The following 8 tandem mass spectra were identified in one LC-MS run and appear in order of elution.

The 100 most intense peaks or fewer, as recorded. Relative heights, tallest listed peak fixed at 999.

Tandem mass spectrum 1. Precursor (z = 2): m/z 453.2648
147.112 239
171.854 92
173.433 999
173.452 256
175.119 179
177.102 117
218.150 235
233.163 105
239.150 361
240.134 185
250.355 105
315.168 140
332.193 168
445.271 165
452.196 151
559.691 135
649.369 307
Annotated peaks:
mz,ion
239.150,b2-H2O
649.369,y6
147.112,y1
218.150,y2
240.134,b2-NH3
332.193,y3
445.271,y4
315.168,y3-NH3
Assignment: QKGFINAK (very strong, 99%)
Calculated monoisotopic mass: 904.5131 Da
Precursor error: +2.2 ppm
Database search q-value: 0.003
Taxon: Clostridioides difficile
Stretches of unproven order: Q1-K2, G3-F4

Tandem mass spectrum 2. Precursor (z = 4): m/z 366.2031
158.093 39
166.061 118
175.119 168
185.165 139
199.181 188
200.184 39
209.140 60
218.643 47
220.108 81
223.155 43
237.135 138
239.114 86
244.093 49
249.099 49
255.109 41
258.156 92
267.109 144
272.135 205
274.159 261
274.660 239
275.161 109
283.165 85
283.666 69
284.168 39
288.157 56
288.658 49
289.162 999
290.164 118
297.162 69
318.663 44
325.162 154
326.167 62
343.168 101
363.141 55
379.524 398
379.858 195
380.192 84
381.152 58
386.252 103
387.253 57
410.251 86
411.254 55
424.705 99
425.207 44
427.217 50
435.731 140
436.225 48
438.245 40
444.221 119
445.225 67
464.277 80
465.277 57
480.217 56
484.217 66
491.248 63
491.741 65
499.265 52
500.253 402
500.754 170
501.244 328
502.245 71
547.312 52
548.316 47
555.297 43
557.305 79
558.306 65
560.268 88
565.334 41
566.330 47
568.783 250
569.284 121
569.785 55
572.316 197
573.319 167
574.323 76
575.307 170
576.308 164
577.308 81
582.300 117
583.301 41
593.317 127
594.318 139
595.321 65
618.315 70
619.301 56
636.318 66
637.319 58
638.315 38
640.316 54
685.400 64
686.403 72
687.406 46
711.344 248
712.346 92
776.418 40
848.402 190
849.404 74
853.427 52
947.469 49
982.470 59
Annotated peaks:
mz,ion
289.162,y2
500.253,y8²⁺
379.524,y9³⁺
501.244,y4
568.783,y9²⁺
272.135,y2-NH3
379.858,y9³⁺+i
199.181,a2
500.754,y8²⁺+i
175.119,y1
267.109,int(HE)
435.731,y7²⁺
237.135,int(VH)
569.284,y9²⁺+i
290.164,y2+i
560.268,y9-NH3²⁺
239.114,int(HE-CO)
380.192,y9³⁺+2i
502.245,y4+i
618.315,y10²⁺
484.217,y4-NH3
491.741,y8-NH3²⁺
491.248,y8-H2O²⁺
209.140,int(VH-CO)
982.470,y8-NH3
381.152,int(HEN)
363.141,int(HEN-H2O)
569.785,y9²⁺+2i
640.316,y5-NH3
499.265,int(ENVR)
853.427,y7-NH3
427.217,y7-NH3²⁺
244.093,int(EN)
249.099,int(HE-H2O)
200.184,a2+i
158.093,y1-NH3
Assignment: LIVHENVRPDNR (very strong, 99%)
Calculated monoisotopic mass: 1460.7848 Da
Precursor error: -1.0 ppm
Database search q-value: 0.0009
Taxon: Clostridioides difficile
Stretches of unproven order: N6-R8, P9-D10

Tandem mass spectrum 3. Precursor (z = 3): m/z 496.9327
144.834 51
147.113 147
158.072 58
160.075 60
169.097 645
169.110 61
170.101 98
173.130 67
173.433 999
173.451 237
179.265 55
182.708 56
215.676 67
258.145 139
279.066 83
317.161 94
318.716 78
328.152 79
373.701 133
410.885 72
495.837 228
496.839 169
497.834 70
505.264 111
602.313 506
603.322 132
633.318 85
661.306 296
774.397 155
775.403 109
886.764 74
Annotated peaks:
mz,ion
602.313,y5
661.306,b6
774.397,b7
147.113,y1
258.145,y2-NH3
603.322,y5+i
505.264,y4
775.403,b7+i
328.152,int(PTE)
173.130,a2
Assignment: VTDHHAIIPTEQK (strong, 90%)
Calculated monoisotopic mass: 1487.7732 Da
Precursor error: +2.0 ppm
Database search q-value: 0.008
Taxon: Clostridioides difficile
Stretches of unproven order: V1-A6, T10-Q12

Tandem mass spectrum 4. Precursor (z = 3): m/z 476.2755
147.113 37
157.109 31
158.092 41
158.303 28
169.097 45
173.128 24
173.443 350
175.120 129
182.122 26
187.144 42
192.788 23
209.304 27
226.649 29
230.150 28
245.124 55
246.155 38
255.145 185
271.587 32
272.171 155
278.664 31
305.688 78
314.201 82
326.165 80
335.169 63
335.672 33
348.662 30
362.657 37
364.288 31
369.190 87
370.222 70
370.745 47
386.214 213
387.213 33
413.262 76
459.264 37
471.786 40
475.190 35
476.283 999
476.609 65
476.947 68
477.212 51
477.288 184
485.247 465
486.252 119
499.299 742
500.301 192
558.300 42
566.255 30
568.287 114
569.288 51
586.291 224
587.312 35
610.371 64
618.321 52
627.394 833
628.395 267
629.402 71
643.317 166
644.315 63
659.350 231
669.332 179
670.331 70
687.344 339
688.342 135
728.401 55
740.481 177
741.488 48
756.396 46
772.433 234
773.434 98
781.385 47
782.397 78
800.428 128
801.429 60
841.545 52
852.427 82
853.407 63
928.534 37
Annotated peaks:
mz,ion
627.394,y5
499.299,y4
485.247,b5
687.344,b7
628.395,y5+i
772.433,a8
659.350,a7
586.291,b6
386.214,y3
500.301,y4+i
255.145,y2-NH3
669.332,b7-H2O
740.481,y6
272.171,y2
688.342,b7+i
175.120,y1
800.428,b8
486.252,b5+i
568.287,b6-H2O
773.434,a8+i
369.190,y3-NH3
314.201,y5²⁺
305.688,y5-NH3²⁺
629.402,y5+2i
670.331,b7-H2O+i
370.222,b4
610.371,y5-NH3
335.169,b7-H2O²⁺
801.429,b8+i
569.288,b6-H2O+i
741.488,y6+i
370.745,y6²⁺
558.300,a6
158.092,y1-NH3
471.786,y8²⁺
928.534,b9
335.672,b7-H2O²⁺+i
157.109,y1-H2O
Assignment: RVGGDTTIKINPR (very strong, 99%)
Calculated monoisotopic mass: 1425.8052 Da
Precursor error: -0.4 ppm
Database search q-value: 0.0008
Taxon: Clostridioides difficile
Stretches of unproven order: R1-G4

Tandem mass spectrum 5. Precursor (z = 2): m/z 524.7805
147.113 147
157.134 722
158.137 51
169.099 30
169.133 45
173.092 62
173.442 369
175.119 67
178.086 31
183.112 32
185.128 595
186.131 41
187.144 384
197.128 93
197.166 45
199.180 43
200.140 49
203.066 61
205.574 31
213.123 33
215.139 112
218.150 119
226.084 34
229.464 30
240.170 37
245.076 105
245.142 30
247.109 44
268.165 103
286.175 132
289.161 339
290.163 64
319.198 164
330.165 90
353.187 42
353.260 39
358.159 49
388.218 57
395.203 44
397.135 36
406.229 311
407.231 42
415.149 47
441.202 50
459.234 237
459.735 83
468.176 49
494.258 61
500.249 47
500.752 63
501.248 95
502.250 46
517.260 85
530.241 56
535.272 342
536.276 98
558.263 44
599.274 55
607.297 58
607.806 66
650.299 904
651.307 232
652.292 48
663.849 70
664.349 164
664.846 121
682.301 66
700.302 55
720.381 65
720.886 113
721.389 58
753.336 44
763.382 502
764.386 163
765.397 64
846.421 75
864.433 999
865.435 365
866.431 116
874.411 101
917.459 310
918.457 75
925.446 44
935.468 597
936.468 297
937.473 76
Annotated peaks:
mz,ion
864.433,y8
650.299,y6
157.134,a2
935.468,y9
185.128,b2
763.382,y7
187.144,int(TL-CO)
865.435,y8+i
535.272,y5
406.229,y4
917.459,y9-H2O
936.468,y9+i
459.234,y9-H2O²⁺
651.307,y6+i
319.198,y3
764.386,y7+i
147.113,y1
286.175,b3
218.150,y2
866.431,y8+2i
215.139,int(TL)
245.076,int(DE)
268.165,b3-H2O
536.276,y5+i
197.128,int(TL-H2O)
330.165,int(TLD)
517.260,y5-H2O
459.735,y9-H2O²⁺+i
937.473,y9+2i
846.421,y8-H2O
918.457,y9-H2O+i
173.092,int(AT)
388.218,y4-H2O
158.137,a2+i
358.159,int(LDE)
200.140,y2-H2O
407.231,y4+i
186.131,b2+i
Assignment: IATLDESTAK (very strong, 99%)
Calculated monoisotopic mass: 1047.5448 Da
Precursor error: +1.6 ppm
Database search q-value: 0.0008
Taxon: Clostridioides difficile
Stretches of unproven order: none

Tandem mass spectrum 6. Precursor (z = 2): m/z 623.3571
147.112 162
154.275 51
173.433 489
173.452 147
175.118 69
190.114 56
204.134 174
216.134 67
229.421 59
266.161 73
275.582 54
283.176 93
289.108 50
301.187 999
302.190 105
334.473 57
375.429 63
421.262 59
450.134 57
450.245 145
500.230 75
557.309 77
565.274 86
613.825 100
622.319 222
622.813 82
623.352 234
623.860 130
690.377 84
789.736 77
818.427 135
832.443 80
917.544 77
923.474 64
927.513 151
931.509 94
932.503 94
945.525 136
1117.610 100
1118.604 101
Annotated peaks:
mz,ion
301.187,y3
623.352,parent²⁺
204.134,y2
147.112,y1
927.513,b9-H2O
945.525,b9
818.427,y8
623.860,parent²⁺+i
302.190,y3+i
1118.604,y11+i
1117.610,y11
931.509,y9
283.176,y3-H2O
832.443,b8
216.134,b2
Assignment: KSVLESTSLPGK (very strong, 99%)
Calculated monoisotopic mass: 1244.6976 Da
Precursor error: +1.6 ppm
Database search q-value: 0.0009
Taxon: Clostridioides difficile
Stretches of unproven order: E5-S8

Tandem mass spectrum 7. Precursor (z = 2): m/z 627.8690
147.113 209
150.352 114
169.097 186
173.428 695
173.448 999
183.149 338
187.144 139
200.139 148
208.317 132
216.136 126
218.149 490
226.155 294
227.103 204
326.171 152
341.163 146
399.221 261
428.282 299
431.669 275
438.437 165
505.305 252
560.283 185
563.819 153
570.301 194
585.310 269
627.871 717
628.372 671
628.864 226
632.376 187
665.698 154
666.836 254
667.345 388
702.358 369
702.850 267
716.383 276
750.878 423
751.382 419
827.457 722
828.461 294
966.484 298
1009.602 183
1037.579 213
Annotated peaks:
mz,ion
827.457,b7
627.871,parent²⁺
628.372,parent²⁺+i
218.149,y2
428.282,y4
828.461,b7+i
1037.579,b9
147.113,y1
200.139,y2-H2O
Assignment: (pyro)-QRVQFGKPIAK (strong, 90%)
Calculated monoisotopic mass: 1253.7244 Da
Precursor error: -0.8 ppm
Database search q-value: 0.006
Taxon: Clostridioides difficile
Stretches of unproven order: Q1-K7, P8-I9

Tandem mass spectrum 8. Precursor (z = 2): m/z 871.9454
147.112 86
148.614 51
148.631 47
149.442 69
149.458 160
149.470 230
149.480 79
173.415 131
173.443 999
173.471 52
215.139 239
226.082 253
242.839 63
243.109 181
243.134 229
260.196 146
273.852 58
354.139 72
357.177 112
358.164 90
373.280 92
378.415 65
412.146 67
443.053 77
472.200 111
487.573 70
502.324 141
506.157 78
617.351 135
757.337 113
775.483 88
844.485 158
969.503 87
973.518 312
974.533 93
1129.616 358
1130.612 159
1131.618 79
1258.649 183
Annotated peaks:
mz,ion
1129.616,y10
973.518,y8
215.139,a2
243.134,b2
1258.649,y11
1130.612,y10+i
844.485,y7
260.196,y2
502.324,y4
617.351,y5
357.177,b3
472.200,int(ENLD)
373.280,y3
147.112,y1
1131.618,y10+2i
Assignment: IENQEGVENLDEILK (very strong, 99%)
Calculated monoisotopic mass: 1741.8734 Da
Precursor error: +1.6 ppm
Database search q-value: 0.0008
Taxon: Clostridioides difficile
Stretches of unproven order: I1-E2, G6-V7, N9-L10

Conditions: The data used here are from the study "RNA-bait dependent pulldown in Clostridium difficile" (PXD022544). The origin of the sample is Clostridioides difficile 630. Bait RNAs coupled to adaptor-biotin streptavidin Dynabeads M-270; lysate applied, washed, eluted with LDS sample buffer; LC-MS/MS on Orbitrap Fusion. Sample conditions: strain: 630; material: cell lysate; extract: RNA-bait pull-down eluate (streptavidin beads). Digestion was done with trypsin. Fragment spectra were generated by HCD and measured on Orbitrap Fusion.